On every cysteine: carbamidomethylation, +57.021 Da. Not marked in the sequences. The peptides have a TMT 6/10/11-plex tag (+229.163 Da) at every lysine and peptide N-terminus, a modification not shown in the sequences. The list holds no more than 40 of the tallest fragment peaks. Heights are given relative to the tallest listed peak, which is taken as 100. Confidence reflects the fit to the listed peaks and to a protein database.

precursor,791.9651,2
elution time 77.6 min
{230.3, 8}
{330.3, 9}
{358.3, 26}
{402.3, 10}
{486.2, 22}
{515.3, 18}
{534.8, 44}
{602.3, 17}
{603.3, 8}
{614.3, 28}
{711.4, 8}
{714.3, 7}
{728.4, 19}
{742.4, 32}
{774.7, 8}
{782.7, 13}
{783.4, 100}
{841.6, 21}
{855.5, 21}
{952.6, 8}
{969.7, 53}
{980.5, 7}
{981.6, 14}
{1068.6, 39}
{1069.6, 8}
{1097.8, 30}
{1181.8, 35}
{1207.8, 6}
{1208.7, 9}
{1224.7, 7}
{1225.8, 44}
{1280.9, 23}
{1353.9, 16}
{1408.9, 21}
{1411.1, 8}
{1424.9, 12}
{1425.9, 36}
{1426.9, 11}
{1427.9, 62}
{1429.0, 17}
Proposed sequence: QQQQLNVLVQR
Chance of being right: 99%
Alternative assignments: none close
Modifications: only the fixed ones
Monoisotopic mass: 1581.9154 Da
Bond coverage: 9 of 10
Protein: Dynein heavy chain 17 (PAPYR_7802, A0ABQ8UEL3)
Residues: 1882-1892
Neutral mass: 1581.916 Da
Order not shown by the fragments: N6-V7
Peak annotations: a1 (330.3) | b1 (358.3) | y3 (402.3) | b2 (486.2) | y4 (515.3) | b3 or y5 (614.3) | y6-NH3 (711.4) | a4 (714.3) | y6 (728.4) | b4 (742.4) | parent-H2O^2 (783.4) | y7 (841.6) | b5 (855.5) | y8 (969.7) | b7 (1068.6) | b7 isotope (1069.6) | y9 (1097.8) | b8 (1181.8) | y10-H2O (1207.8) | y10-NH3 (1208.7) | y10 (1225.8) | b9 (1280.9) | b10 (1408.9)

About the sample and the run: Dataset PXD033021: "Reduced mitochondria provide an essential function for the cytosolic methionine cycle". The sample derives from Paratrimastix pyriformis. The study maps the subcellular proteome of the free-living anaerobic flagellate Paratrimastix pyriformis, which has reduced mitochondria, using LOPIT. Differential centrifugation fractions were TMT-labelled, pooled into one multiplex and split into high-pH reversed-phase fractions, to assign proteins to organelles including those of one-carbon folate metabolism. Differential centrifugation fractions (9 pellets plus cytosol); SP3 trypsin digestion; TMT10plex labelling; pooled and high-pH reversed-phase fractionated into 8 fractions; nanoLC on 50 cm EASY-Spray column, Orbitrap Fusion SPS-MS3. Experimental condition: material: cells; tmt channels: differential centrifugation subcellular fractions (LOPIT). Proteins were subjected to digestion with trypsin. Precursors were fragmented using CID; instrument: Orbitrap Fusion. Fragment m/z values are accurate only to about 0.5.